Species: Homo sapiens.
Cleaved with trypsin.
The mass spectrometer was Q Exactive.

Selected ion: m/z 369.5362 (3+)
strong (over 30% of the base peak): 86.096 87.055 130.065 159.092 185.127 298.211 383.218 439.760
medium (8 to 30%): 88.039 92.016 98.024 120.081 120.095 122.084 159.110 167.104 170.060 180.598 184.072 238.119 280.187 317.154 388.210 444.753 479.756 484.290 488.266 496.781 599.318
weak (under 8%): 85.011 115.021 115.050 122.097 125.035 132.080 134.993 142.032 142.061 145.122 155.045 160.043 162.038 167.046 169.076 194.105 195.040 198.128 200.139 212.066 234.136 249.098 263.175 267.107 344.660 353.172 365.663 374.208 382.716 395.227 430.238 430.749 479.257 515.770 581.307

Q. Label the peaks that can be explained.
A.
* 185.127 = y1
* 298.211 = y2
* 86.096 = L/I immonium
* 87.055 = a1
* 439.760 = y6^2
* 383.218 = y5^2
* 159.092 = W immonium
* 484.290 = y3
* 496.781 = y7^2
* 599.318 = y4
* 488.266 = y7-17^2
* 88.039 = D immonium
* 374.208 = y5-18^2
* 234.136 = y3-17^2
* 212.066 = b2-17
* 395.227 = internal LR[Label:13C(6)15N(4)]D
* 581.307 = y4-18

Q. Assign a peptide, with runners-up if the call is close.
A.
#1 NNLR[Label:13C(6)15N(4)]DWLR[Label:13C(6)15N(4)]	very high

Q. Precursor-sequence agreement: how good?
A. -2.5 ppm, based on a calculated m/z of 369.5371.

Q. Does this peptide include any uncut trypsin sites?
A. No.